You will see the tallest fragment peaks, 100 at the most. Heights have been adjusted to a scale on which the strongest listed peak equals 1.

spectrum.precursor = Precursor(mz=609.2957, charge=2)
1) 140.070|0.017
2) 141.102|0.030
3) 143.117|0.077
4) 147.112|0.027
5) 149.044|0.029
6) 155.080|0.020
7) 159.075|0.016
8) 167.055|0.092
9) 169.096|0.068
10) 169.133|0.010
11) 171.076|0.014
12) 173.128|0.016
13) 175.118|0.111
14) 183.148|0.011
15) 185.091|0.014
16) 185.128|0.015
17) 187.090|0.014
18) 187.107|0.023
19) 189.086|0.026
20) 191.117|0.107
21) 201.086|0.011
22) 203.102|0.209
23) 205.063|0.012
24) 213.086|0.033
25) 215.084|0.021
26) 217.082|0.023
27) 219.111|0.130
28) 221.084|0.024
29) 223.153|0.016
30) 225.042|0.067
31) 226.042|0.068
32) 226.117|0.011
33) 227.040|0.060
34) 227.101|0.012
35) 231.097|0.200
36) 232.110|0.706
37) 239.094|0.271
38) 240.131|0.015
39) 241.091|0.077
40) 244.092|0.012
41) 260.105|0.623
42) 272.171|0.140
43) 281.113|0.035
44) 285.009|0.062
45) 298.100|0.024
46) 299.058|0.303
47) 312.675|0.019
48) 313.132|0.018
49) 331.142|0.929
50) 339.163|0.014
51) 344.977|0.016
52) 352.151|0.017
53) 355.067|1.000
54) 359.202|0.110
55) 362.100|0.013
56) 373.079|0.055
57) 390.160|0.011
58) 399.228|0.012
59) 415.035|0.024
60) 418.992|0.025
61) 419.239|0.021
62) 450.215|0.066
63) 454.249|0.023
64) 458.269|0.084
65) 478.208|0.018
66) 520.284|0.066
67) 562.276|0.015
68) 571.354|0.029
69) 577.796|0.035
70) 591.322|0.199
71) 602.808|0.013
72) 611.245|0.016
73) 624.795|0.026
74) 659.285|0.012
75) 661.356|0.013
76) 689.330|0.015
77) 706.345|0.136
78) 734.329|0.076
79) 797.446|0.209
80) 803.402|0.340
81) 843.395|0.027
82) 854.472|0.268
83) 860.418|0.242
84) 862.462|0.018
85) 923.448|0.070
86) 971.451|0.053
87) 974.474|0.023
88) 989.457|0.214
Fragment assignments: [(175.118, "y1 +R"), (272.171, "y2 +P"), (359.202, "y3 +S"), (458.269, "y4 +V"), (571.354, "y5 +L"), (797.446, "y7 +PE"), (399.228, "y7^2"), (854.472, "y8 +G"), (217.082, "b2 +SE"), (189.086, "a2")]
Sequence: SEM[Oxidation]GPELVSPR [90%]
Formula: C50H84N14O19S; Precursor error: +0.9 ppm; Explained intensity: 12%; Cleavages seen: 8 of 10; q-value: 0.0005; Order not shown by the fragments: S1-E2, P5-E6

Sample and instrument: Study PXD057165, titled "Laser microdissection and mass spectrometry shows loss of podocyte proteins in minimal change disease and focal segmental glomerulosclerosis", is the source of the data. The sample originates from Homo sapiens. The sample: material: kidney glomeruli (laser-microdissected, FFPE biopsy); clinical group: control (time zero kidney transplant). The proteins underwent trypsin digestion. Measured on Q Exactive.